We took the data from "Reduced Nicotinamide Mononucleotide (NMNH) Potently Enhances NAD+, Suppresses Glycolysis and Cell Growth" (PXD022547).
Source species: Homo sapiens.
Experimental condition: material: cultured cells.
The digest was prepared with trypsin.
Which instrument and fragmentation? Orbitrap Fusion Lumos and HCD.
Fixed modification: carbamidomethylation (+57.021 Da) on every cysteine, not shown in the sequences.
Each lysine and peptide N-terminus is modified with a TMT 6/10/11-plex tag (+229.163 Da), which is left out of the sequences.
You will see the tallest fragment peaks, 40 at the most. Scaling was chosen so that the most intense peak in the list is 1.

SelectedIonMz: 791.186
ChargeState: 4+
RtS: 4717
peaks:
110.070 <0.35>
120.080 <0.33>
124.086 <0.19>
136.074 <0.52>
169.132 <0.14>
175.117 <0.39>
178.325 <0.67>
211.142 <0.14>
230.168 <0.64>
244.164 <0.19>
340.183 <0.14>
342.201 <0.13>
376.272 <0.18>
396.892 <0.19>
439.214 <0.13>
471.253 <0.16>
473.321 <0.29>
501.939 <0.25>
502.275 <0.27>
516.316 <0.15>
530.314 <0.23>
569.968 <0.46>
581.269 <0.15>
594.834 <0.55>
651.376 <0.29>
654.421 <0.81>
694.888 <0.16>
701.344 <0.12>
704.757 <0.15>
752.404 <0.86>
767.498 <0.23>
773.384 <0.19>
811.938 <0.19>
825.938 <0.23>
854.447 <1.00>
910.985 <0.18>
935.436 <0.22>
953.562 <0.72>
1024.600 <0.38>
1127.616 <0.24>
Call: KTFSHELSDFGLESTAGEIPVVAIR (prob. 0.99)
PTMs: only the fixed ones
Calculated monoisotopic mass: 3160.7174 Da
Explained intensity: 69%
Backbone bonds with an ion: 13 of 24
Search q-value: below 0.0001
Species: Homo sapiens
Precursor neutral mass: 3160.715 Da
Stretches of unproven order: K1-H5, E13-T15, G17-E18, P20-I24
Interpreted peaks: 175.117 [y1] | 654.421 [y6] | 767.498 [y7] | 953.562 [y9] | 1024.600 [y10] | 530.314 [b5^2+] | 594.834 [b6^2+] | 396.892 [b6^3+] | 651.376 [b7^2+] | 694.888 [b8^2+] | 752.404 [b9^2+] | 501.939 [b9^3+] | 825.938 [b10^2+] | 854.447 [b11^2+] | 569.968 [b11^3+] | 910.985 [b12^2+] | 211.142 [internal IP] | 340.183 [internal EIP] | 110.070 [H immonium] | 120.080 [F immonium] | 230.168 [whole tag] | 502.275 [b9^3+ 13C]